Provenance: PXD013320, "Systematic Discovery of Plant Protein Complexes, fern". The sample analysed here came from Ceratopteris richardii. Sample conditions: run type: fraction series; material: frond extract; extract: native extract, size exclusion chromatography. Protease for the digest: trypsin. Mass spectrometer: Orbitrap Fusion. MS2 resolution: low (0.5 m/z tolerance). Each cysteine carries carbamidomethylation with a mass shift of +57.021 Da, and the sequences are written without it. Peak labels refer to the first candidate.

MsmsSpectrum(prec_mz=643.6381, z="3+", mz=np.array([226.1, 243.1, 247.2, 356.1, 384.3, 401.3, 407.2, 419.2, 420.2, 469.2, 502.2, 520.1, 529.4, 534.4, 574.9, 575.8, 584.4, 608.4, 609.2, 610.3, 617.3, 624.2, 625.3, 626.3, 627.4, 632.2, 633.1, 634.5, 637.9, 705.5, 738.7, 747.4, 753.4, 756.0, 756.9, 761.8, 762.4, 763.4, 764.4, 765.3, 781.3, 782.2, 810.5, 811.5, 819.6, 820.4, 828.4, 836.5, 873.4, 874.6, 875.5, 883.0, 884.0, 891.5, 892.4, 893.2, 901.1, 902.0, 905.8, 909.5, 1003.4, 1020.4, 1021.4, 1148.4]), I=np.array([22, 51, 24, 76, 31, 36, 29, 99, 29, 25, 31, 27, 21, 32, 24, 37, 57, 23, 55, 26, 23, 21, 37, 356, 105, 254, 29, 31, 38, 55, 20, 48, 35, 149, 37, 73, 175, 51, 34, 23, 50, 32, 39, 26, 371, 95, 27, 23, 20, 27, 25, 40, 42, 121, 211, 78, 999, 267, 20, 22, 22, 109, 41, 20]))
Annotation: y4 = 419.2, y5 +D = 534.4, y7 +NN = 762.4, y9 +EE = 1020.4, y10(2+) +K = 574.9, y12(2+) +NF = 705.5, y14(2+) +DL = 819.6, y15(2+) +Y = 901.1, b3 +KYD = 407.2, b6 +LNF = 781.3, b7 +K = 909.5, b9(2+) +EE = 584.4, b12(2+) +NND = 756.0, y4-H2O = 401.3, b10-H2O(2+) = 632.2, b7-H2O or y8 = 891.5, y4 M+1 = 420.2, b6 M+1 = 782.2
Putative peptide: KYDLNFKEENNDGSQK
Conf.: almost certain
Other possibilities: none found
Formula: C82H125N23O31; Mass error: +0.7 ppm; Explained intensity: 52%; Bond coverage: 9 of 15; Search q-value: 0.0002